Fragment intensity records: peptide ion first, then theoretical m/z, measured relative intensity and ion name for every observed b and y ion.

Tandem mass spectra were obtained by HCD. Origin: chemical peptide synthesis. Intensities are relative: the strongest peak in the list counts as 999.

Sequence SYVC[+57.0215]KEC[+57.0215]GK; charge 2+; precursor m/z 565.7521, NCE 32
147.113 (200) "y1"
204.134 (130) "y2"
251.103 (969) "b2"
350.171 (120) "b3"
364.165 (340) "y3"
391.170 (290) "y6^2"
440.704 (539) "y7^2"
493.208 (290) "y4"
510.202 (10) "b4"
522.236 (220) "y8^2"
621.302 (390) "y5"
767.339 (40) "b6"
781.333 (999) "y6"
880.402 (809) "y7"
927.370 (20) "b7"
1043.465 (20) "y8"

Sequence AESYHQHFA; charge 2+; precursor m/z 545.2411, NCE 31
201.087 (999) "b2"
237.123 (699) "y2"
288.119 (310) "b3"
320.154 (300) "y5^2"
374.182 (659) "y3"
401.685 (220) "y6^2"
427.183 (470) "b7^2"
445.201 (629) "y7^2"
500.717 (430) "b8^2"
502.241 (180) "y4"
509.723 (430) "y8^2"
588.241 (200) "b5"
639.300 (629) "y5"
716.300 (400) "b6"
802.363 (280) "y6"
853.359 (959) "b7"
889.395 (779) "y7"
1018.438 (90) "y8"

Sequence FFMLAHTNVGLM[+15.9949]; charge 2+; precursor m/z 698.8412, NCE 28
166.053 (999) "y1"
279.137 (110) "y2"
295.144 (220) "b2"
336.159 (140) "y3"
650.318 (40) "y6"
747.365 (90) "b6"
787.377 (60) "y7"
858.414 (80) "y8"
962.455 (100) "b8"
971.498 (100) "y9"
1061.524 (180) "b9"
1102.538 (180) "y10"
1118.545 (170) "b10"
1231.629 (210) "b11"

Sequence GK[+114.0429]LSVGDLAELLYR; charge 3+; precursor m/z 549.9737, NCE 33
175.119 (140) "y1"
226.137 (10) "y3^2"
282.679 (20) "y4^2"
300.167 (60) "b2"
338.182 (340) "y2"
382.719 (10) "y6^2"
386.203 (60) "b7^2"
413.251 (130) "b3"
442.745 (40) "b8^2"
451.266 (490) "y3"
478.264 (10) "b9^2"
500.283 (60) "b4"
542.785 (10) "b10^2"
564.350 (649) "y4"
599.351 (130) "b5"
656.373 (60) "b6"
693.393 (999) "y5"
764.430 (709) "y6"
771.400 (569) "b7"
877.514 (70) "y7"
884.484 (210) "b8"
955.521 (90) "b9"
992.541 (20) "y8"
1049.563 (70) "y9"
1084.563 (110) "b10"
1197.647 (20) "b11"

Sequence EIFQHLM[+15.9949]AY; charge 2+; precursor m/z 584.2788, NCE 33
182.081 (999) "y1"
243.134 (260) "b2"
253.118 (390) "y2"
400.154 (90) "y3"
513.238 (60) "y4"
650.297 (270) "y5"
655.320 (160) "b5"
768.404 (190) "b6"
778.355 (60) "y6"
915.439 (150) "b7"
925.424 (380) "y7"
986.476 (80) "b8"

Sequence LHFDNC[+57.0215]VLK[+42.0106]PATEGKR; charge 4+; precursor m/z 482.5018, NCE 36
175.119 (100) "y1"
251.150 (210) "b2"
295.666 (10) "y5^2"
314.148 (100) "b5^2"
331.185 (10) "y6^2"
360.235 (100) "y3"
379.711 (210) "y7^2"
394.163 (40) "b6^2"
398.219 (80) "b3"
464.764 (140) "y8^2"
489.278 (50) "y4"
513.246 (70) "b4"
521.306 (30) "y9^2"
590.326 (130) "y5"
627.289 (110) "b5"
661.363 (170) "y6"
758.416 (999) "y7"
787.319 (120) "b6"
886.388 (10) "b7"
928.521 (10) "y8"

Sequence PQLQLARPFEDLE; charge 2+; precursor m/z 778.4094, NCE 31
226.119 (919) "b2"
339.203 (410) "b3"
467.261 (270) "b4"
526.306 (30) "b9^2"
580.345 (160) "b5"
648.341 (30) "b11^2"
651.382 (150) "b6"
905.436 (999) "y7"
976.473 (639) "y8"
1089.557 (410) "y9"
1217.616 (310) "y10"
1330.700 (440) "y11"

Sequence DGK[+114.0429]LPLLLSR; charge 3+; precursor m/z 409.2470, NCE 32
173.056 (40) "b2"
175.119 (180) "y1"
262.151 (240) "y2"
313.169 (30) "b5^2"
349.732 (50) "y6^2"
375.235 (759) "y3"
415.194 (90) "b3"
488.319 (999) "y4"
528.278 (180) "b4"
601.403 (270) "y5"
625.330 (150) "b5"
698.456 (240) "y6"
738.414 (150) "b6"
811.540 (10) "y7"
851.499 (10) "b7"

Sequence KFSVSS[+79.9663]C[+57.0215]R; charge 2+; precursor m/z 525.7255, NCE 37
175.119 (999) "y1"
335.150 (700) "y2"
363.203 (450) "b3"
462.271 (100) "b4"
775.280 (250) "y6"
922.349 (100) "y7"

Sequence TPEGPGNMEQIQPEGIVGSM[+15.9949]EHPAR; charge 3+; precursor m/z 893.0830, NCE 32
175.119 (200) "y1"
199.108 (300) "b2"
246.156 (40) "y2"
328.150 (120) "b3"
343.209 (699) "y3"
385.172 (90) "b4"
422.193 (60) "y7^2"
450.703 (160) "y8^2"
480.268 (340) "y4"
500.237 (290) "y9^2"
539.246 (50) "b6"
556.779 (60) "y10^2"
585.290 (120) "y11^2"
609.310 (90) "y5"
653.289 (350) "b7"
698.338 (779) "y13^2"
756.346 (60) "y6"
762.367 (80) "y14^2"
784.329 (460) "b8"
843.378 (180) "y7"
900.399 (839) "y8"
913.372 (420) "b9"
947.460 (40) "y17^2"
999.468 (729) "y9"
1041.431 (919) "b10"
1112.552 (120) "y10"
1147.039 (60) "y21^2"
1154.515 (400) "b11"
1169.573 (340) "y11"
1175.549 (60) "y22^2"
1282.573 (440) "b12"
1298.616 (120) "y12"
1395.669 (999) "y13"
1523.727 (70) "y14"
1565.690 (50) "b15"

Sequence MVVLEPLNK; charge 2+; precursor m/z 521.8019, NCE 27
147.113 (10) "y1"
231.116 (739) "b2"
261.156 (50) "y2"
330.185 (200) "b3"
357.213 (10) "y6^2"
406.747 (90) "y7^2"
443.269 (30) "b4"
456.282 (20) "y8^2"
471.293 (400) "y4"
572.311 (20) "b5"
600.335 (250) "y5"
713.419 (460) "y6"
812.488 (999) "y7"
911.556 (110) "y8"